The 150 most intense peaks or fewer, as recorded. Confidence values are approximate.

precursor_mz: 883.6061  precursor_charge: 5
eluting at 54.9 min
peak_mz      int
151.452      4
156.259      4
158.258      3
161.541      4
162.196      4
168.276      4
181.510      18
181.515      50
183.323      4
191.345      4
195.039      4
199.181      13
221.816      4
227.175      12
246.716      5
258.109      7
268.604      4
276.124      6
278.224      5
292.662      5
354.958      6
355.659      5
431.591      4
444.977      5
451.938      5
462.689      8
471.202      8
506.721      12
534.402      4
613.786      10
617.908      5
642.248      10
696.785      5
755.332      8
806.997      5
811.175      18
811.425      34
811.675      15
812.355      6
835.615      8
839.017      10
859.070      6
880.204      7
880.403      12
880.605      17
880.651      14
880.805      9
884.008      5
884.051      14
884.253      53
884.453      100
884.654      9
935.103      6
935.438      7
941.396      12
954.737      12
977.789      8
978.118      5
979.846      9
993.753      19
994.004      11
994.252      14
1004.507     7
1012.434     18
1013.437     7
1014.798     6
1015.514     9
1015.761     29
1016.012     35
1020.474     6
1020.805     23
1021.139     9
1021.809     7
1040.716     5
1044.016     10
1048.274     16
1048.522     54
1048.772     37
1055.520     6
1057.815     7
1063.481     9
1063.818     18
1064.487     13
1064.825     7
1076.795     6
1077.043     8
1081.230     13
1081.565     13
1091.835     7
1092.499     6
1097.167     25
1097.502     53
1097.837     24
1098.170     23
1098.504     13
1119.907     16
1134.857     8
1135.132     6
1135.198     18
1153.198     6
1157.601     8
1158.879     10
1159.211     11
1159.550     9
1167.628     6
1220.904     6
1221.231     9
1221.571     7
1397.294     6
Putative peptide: HVMC(cam)NLGEALTEQEVEDMIKEADVNEDKMVNYEEFVR, probability 90%
Elemental formula: C186H293N49O67S4 | Calculated monoisotopic mass: 4412.9909 Da | Mass error: +0.7 ppm | Share of listed intensity explained: 25% | Bond coverage: 10 of 36 | From protein: EF-hand domain-containing protein (CHLRE_03g178350v5, A0A2K3DXK0) | Residues whose order the peaks leave open: H1-N5, E14-M29, V30-R37
Peak assignments: 1097.502 (y27^3+i), 1097.167 (y27^3), 1097.837 (y27^3+2i), 1098.170 (y27^3+3i), 1135.198 (y28^3+i), 1063.818 (y26^3+i), 1012.434 (b9), 880.605 (precursor-17^5+2i), 506.721 (b9^2), 880.403 (precursor-17^5+i), 941.396 (b8), 642.248 (b5), 613.786 (b11^2), 1063.481 (y26^3), 880.805 (precursor-17^5+3i), 755.332 (b6), 977.789 (y24^3), 1134.857 (y28^3), 471.202 (b8^2), 462.689 (b8-17^2), 880.204 (precursor-17^5), 1013.437 (b9+i), 812.355 (b7), 1020.474 (y25^3), 1055.520 (y8), 978.118 (y24^3+i)

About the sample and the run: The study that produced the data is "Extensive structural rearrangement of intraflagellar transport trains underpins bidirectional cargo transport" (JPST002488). The biological material was derived from Chlamydomonas reinhardtii. Proteins were proteolysed with trypsin. Which instrument? Orbitrap Eclipse.